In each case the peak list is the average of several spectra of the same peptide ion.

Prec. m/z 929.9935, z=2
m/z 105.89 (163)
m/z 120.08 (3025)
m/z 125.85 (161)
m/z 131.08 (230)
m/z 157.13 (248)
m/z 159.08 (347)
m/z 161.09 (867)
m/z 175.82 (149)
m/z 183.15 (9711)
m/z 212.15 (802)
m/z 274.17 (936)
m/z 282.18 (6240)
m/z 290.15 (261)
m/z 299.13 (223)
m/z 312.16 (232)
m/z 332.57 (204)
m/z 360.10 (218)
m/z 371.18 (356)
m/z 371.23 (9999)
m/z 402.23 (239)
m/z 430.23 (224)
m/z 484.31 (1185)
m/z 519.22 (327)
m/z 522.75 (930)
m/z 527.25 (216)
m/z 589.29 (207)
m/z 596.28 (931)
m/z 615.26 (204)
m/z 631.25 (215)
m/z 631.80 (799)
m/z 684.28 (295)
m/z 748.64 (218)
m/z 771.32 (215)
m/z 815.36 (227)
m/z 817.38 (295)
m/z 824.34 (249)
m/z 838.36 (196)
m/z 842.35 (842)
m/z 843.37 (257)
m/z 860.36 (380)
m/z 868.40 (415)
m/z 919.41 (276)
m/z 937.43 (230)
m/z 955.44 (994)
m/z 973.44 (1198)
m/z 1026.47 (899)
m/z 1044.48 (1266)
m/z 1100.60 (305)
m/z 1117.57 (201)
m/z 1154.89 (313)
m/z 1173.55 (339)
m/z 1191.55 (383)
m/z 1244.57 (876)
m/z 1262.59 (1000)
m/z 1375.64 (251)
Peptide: SATGLDEDALAFALLPLAA, firm, 99%
Chemical formula: C84H135N19O28 | Bond coverage: 11 of 18 | Species: Escherichia coli | Order not shown by the fragments: S1-A2, T3-L5, D6-A9
Fragment assignments: 371.23 (y4), 282.18 (int. PLA), 120.08 (Imm-F), 1044.48 (b11), 973.44 (b10), 484.31 (y5), 1262.59 (b13), 955.44 (b10-H2O), 274.17 (y3), 1026.47 (b11-H2O), 1244.57 (b13-H2O), 161.09 (y2), 842.35 (b9-H2O), 1191.55 (b12), 860.36 (b9), 159.08 (b2), 290.15 (int. AFA), 402.23 (a5), 131.08 (a2), 430.23 (b5), 299.13 (b4-H2O), 360.10 (int. DED), 527.25 (b6-H2O), 771.32 (b8-H2O)

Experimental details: This one is from Escherichia coli. The technique used to fragment the peptides was HCD.